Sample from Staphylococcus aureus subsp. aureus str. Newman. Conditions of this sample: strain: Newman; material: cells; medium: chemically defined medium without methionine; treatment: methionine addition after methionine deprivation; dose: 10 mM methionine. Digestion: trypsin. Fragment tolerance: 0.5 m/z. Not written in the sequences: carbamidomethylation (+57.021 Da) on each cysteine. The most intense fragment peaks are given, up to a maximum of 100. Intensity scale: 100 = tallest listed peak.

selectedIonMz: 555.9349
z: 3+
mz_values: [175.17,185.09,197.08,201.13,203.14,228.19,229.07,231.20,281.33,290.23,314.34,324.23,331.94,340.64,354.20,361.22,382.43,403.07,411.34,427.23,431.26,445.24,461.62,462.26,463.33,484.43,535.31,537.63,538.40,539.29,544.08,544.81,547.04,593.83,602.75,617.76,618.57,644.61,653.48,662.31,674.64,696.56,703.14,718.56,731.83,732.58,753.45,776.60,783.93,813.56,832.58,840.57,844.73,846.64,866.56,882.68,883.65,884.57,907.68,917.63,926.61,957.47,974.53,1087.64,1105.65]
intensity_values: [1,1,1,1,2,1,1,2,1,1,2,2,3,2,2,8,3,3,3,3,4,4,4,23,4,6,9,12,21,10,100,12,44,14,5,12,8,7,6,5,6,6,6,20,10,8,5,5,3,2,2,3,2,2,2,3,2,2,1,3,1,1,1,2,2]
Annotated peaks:
361.22,y3 +GER
462.26,y4 +T
662.31,y6 +TV
331.94,y6^2
718.56,y13^2
783.93,y14^2 +M
917.63,b8
1105.65,b10 +ST
602.75,b11^2 +V
653.48,b12^2 +T
445.24,y4-NH3
593.83,b11-H2O^2
463.33,y4 13C
Leading candidate: VMSFHSDLSTVTGER
Reliability: secure, 99%
Theoretical neutral mass: 1664.7828 Da | Precursor error: +0.0 ppm | Matched intensity: 22% | Bonds covered: 7 of 14 | Organism: Staphylococcus aureus | Measured neutral mass: 1664.783 Da